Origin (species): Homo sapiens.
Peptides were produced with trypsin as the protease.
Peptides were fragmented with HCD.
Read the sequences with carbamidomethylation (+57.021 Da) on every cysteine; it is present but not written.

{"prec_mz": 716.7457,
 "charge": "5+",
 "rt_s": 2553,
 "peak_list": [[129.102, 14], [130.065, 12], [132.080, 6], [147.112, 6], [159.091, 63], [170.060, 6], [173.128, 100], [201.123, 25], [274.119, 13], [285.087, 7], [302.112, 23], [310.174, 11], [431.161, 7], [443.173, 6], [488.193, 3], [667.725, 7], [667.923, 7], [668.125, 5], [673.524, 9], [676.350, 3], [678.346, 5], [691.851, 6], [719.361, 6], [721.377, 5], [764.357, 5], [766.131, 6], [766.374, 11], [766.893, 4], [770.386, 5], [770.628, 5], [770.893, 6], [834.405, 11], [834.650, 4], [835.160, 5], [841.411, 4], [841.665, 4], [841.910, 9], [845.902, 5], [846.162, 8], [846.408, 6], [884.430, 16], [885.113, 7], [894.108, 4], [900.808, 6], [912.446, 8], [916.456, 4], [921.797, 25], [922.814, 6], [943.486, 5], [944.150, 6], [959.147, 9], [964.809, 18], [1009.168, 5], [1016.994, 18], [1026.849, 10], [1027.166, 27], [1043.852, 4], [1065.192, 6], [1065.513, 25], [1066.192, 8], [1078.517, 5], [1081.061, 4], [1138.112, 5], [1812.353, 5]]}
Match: TVWDWELM(ox)NDIKPIWQRPSKEVEEDEYK
Chance of being right: 0.90
Modifications: oxidation on M8; Error: -3.0 ppm; Bonds covered: 9 of 27; Species: Homo sapiens; Measured neutral mass: 3578.692 Da; Order not fixed by the main ion series: T1-V2, L7-I11, P13-E26
Peak assignments:
173.128: a2
159.091: immonium W
201.123: b2
921.797: y22+++
302.112: WD internal
964.809: y23+++
1016.994: y16++
129.102: y1-H2O
274.119: WD-CO internal
310.174: y2
1026.849: y24+++
431.161: DWE internal
1065.192: y25+++
147.112: y1
678.346: y16+++
1081.061: y17++
488.193: WDW internal